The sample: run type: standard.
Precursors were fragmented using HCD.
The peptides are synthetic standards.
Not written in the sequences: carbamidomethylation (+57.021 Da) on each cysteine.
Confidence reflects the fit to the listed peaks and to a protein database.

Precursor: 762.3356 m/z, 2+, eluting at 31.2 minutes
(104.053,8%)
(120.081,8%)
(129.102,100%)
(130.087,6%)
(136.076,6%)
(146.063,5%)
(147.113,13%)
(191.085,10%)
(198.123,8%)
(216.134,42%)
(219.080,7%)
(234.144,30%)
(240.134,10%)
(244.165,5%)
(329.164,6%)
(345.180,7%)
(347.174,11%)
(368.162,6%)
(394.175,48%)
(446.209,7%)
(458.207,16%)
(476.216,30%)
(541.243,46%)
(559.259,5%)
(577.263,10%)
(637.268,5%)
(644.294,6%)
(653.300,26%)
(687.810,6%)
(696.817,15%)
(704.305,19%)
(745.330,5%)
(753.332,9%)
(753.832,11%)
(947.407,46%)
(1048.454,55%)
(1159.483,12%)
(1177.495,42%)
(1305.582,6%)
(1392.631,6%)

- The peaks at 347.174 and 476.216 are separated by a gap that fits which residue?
  It works out to 129.042, which fits glutamate (E) (residue mass 129.043).

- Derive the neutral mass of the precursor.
  1522.657 Da, i.e. (m/z − 1.00728) × 2.

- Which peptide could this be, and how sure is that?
  1. MSKETWGYFCSK (prob. 0.99)

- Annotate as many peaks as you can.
  y1 +K 147.113
y2 +S 234.144
y3 +C 394.175
y4 +F 541.243
y5 +Y 704.305
y7 +WG 947.407
y8 +T 1048.454
y9 +E 1177.495
y10 +K 1305.582
y10(2+) 653.300
y11 +S 1392.631
y11(2+) 696.817
b2 +MS 219.080
b3 +K 347.174
b4 +E 476.216
b5 +T 577.263
y1-H2O 129.102
y1-NH3 130.087
y2-H2O 216.134
y9-H2O 1159.483
y10-H2O(2+) 644.294
y11-H2O(2+) 687.810
b3-H2O 329.164
b4-H2O 458.207
b5-H2O 559.259
b6-H2O 745.330
a2 191.085
parent-H2O(2+) 753.332
internal-GYF 368.162
M immonium 104.053
F immonium 120.081
Y immonium 136.076
parent-H2O(2+)+i 753.832

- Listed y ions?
  y1, y2, y3, y4, y5, y7, y8, y9, y10 and y11.

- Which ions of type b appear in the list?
  b2, b3, b4 and b5.